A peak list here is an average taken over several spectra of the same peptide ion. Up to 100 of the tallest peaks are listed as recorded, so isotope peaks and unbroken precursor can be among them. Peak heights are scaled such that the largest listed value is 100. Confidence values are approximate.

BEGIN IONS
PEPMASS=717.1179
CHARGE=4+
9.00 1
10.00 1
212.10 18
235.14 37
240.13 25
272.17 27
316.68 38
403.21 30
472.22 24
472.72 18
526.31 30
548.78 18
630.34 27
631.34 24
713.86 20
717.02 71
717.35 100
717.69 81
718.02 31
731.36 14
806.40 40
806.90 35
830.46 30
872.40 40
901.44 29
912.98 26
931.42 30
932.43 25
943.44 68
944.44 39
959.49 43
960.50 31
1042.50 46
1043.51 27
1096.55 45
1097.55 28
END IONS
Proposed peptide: RQLQC(+57.02)GEAVLVWSELHETVNIMPR
Certainty: 0.90
Not ruled out: none
Mods: carbamidomethylation on C5
Chemical formula: C124H201N37O37S2
Calculated mass: 2864.4426 Da
Source protein: UPF0270 protein YheU (yheU, P67624)
Order not shown by the fragments: R1-Q4, C5-E7, L10-V11, W12-L15, T18-V19, N20-I21, P23-R24
Identified fragments:
* 272.17 = y2
* 403.21 = y3
* 472.22 = b8++
* 472.72 = b8++ iso1
* 526.31 = b4
* 548.78 = y9++
* 630.34 = y5
* 806.40 = y13++
* 806.90 = y13++ iso1
* 830.46 = y7
* 872.40 = b7
* 943.44 = b8
* 944.44 = b8 iso1
* 959.49 = y8
* 960.50 = y8 iso1
* 1042.50 = b9
* 1043.51 = b9 iso1
* 1096.55 = y9
* 1097.55 = y9 iso1

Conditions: Sample: Escherichia coli. Fragmentation: HCD.